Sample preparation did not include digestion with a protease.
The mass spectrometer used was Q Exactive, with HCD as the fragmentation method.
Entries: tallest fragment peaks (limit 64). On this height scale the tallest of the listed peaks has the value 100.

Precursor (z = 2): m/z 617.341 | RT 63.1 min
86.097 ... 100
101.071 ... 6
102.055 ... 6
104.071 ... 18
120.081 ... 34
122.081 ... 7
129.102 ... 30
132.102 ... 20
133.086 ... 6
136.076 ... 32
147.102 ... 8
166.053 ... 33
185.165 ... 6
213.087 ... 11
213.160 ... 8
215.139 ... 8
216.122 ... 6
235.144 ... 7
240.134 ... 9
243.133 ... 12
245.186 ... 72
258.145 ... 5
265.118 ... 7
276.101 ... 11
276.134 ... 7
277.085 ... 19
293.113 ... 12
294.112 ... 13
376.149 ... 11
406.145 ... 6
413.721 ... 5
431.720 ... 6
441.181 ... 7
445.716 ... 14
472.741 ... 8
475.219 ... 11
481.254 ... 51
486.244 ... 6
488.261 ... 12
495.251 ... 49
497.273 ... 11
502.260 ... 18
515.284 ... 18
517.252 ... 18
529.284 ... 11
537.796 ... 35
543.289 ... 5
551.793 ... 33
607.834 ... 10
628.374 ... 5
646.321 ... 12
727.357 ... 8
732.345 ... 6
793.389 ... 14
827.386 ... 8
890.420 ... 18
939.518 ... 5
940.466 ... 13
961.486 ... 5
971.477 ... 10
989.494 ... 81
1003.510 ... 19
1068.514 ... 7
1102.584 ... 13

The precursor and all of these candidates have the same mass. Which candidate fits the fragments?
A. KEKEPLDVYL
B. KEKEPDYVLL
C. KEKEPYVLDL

Which one? B, KEKEPDYVLL. In terms of matched b and y ions, the counts are 6 for A, 11 for B and 5 for C.

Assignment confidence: almost certain, 99%
Peaks accounted for: 132.102 (y1+); 245.186 (y2+); 258.145 (b2+); 515.284 (b4+); 727.357 (b6+); 890.420 (b7+); 445.716 (b7++); 989.494 (b8+); 495.251 (b8++); 1102.584 (b9+); 551.793 (b9++); 240.134 (b2-H2O+); 497.273 (b4-H2O+); 971.477 (b8-H2O+); 486.244 (b8-H2O++); 185.165 (int. VL-CO); 213.087 (int. PD); 213.160 (int. VL); 376.149 (int. PDY); 475.219 (int. PDYV); 86.097 (imm. L/I); 102.055 (imm. E); 136.076 (imm. Y)